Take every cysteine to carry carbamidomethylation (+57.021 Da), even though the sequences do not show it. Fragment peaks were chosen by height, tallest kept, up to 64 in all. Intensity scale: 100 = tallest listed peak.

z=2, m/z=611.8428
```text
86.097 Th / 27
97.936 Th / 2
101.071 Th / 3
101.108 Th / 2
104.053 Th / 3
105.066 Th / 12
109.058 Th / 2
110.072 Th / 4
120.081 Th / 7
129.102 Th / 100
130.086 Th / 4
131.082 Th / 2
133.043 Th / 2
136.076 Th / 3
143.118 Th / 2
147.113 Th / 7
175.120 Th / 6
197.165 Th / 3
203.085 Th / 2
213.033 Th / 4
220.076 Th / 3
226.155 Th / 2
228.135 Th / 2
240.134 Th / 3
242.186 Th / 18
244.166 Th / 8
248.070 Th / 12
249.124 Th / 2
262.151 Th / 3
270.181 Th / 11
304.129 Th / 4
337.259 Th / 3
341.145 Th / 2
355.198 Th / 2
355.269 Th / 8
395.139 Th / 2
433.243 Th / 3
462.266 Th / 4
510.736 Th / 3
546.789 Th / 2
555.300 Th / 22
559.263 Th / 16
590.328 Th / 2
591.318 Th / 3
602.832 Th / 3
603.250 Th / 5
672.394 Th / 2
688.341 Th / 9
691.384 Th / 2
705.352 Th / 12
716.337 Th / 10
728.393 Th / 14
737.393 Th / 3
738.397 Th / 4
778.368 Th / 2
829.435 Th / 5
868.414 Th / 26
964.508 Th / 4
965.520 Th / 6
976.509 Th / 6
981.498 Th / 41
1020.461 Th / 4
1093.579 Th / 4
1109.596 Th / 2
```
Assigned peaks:
- 175.120: y1
- 262.151: y2
- 462.266: y4
- 705.352: y6
- 868.414: y7
- 981.498: y8
- 1109.596: y9
- 555.300: y9++
- 242.186: b2
- 355.269: b3
- 546.789: y9-NH3++
- 337.259: b3-H2O
- 602.832: precursor-H2O++
- 86.097: imm(L/I)
- 101.108: imm(K)
- 136.076: imm(Y)
What it could be:
1. IKLYNESLSR	almost certain
Mods: none
Formula: C54H91N15O17
Precursor mass error: -0.6 ppm
Explained intensity: 36%
Backbone bonds with an ion: 7 of 9
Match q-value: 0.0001
Residues whose order the peaks leave open: N5-E6, S7-L8

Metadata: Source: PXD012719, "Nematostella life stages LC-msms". The sample under study is from Nematostella vectensis. Cleavage enzyme: trypsin. Fragment spectra were generated by HCD and measured on Q Exactive.